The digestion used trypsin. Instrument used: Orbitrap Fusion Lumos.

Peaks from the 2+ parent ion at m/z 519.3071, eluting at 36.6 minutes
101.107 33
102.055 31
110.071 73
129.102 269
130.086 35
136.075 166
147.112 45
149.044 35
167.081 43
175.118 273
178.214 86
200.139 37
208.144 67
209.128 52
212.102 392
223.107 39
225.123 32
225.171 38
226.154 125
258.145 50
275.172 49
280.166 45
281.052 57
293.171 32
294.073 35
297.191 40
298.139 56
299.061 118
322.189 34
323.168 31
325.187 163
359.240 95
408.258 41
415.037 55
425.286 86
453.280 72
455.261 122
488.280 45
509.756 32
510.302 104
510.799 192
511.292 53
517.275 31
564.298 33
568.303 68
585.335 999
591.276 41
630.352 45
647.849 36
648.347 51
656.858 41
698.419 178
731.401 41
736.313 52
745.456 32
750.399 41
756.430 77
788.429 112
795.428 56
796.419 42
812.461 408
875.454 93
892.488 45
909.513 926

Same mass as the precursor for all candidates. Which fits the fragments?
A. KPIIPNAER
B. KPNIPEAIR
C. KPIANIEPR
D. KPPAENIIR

B, i.e. KPNIPEAIR. Count of matched b and y ions: 5 for A, 11 for B, 5 for C and 5 for D.

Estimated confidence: firm
Fragment assignments: y1 at 175.118 | y3 at 359.240 | y4 at 488.280 | y5 at 585.335 | y5++ at 293.171 | y6 at 698.419 | y7 at 812.461 | y8 at 909.513 | y8++ at 455.261 | b2 at 226.154 | b4 at 453.280 | y5-NH3 at 568.303 | y7-NH3 at 795.428 | y8-NH3 at 892.488 | b2-H2O at 208.144 | b2-NH3 at 209.128 | b3-H2O at 322.189 | b3-NH3 at 323.168 | a1 at 101.107 | a4 at 425.286 | precursor-H2O++ at 510.302 | precursor-NH3++ at 510.799 | internal PN at 212.102 | internal PEA at 298.139 | internal PNI at 325.187 | Imm-E at 102.055